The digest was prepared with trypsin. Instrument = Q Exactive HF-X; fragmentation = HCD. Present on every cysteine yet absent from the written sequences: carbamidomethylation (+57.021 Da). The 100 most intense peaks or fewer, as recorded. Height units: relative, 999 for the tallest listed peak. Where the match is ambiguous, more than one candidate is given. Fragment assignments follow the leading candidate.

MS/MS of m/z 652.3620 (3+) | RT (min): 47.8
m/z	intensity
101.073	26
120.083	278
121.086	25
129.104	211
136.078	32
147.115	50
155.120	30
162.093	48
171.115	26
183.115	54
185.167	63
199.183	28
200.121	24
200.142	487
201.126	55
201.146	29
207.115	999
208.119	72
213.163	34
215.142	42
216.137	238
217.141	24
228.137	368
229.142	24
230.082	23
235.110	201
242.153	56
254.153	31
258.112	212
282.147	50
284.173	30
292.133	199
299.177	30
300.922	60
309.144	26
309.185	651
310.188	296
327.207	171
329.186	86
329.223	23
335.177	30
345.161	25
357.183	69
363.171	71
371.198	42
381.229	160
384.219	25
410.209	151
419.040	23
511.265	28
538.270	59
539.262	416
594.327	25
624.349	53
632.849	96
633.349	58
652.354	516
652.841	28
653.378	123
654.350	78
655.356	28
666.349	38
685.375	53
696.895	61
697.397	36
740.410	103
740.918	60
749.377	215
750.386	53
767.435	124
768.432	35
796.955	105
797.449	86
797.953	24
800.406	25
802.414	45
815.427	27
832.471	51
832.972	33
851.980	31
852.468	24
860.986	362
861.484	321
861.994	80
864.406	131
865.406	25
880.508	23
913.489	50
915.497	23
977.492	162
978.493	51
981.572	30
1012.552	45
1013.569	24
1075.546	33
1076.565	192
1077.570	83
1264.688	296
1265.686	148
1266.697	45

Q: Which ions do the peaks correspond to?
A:
- y1 +K, 147.115
- y2 +H, 284.173
- y3 +P, 381.229
- y5 +CL, 654.350
- y6 +L, 767.435
- y6++, 384.219
- y7 +I, 880.508
- y8 +T, 981.572
- y11 +PGE, 1264.688
- y11++, 632.849
- y12++ +K, 696.895
- y13++ +S, 740.410
- y14++ +I, 796.955
- y15++ +A, 832.471
- y16++ +G, 860.986
- b2 +SF, 235.110
- b3 +G, 292.133
- b4 +A, 363.171
- b11, 1075.546
- y1-H2O, 129.104
- y16-H2O++, 851.980
- y16-NH3++, 852.468
- b4-H2O, 345.161
- a2, 207.115
- a4, 335.177
- int. GAI, 242.153
- int. GAIS, 329.186
- int. ISK, 329.223
- immonium F, 120.083
- immonium F 13C, 121.086
- a2 13C, 208.119
- y11++ 13C, 633.349
- y5 13C, 655.356
- y12++ 13C, 697.397
- y13++ 13C, 740.918
- y6 13C, 768.432
- y15++ 13C, 832.972
- y16++ 13C, 861.484
- y16++ 13C2, 861.994
- y11 13C, 1265.686
- y11 13C2, 1266.697

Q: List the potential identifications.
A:
1. SFGAISKPGETILCLPHK | 0.99
Probably co-isolated: NIVIDPVM[Oxidation]VCK/2 at m/z 652.35, with b2 228.137, b3 327.207, y6 749.377, y7 864.406, y8 977.492, y9 1076.565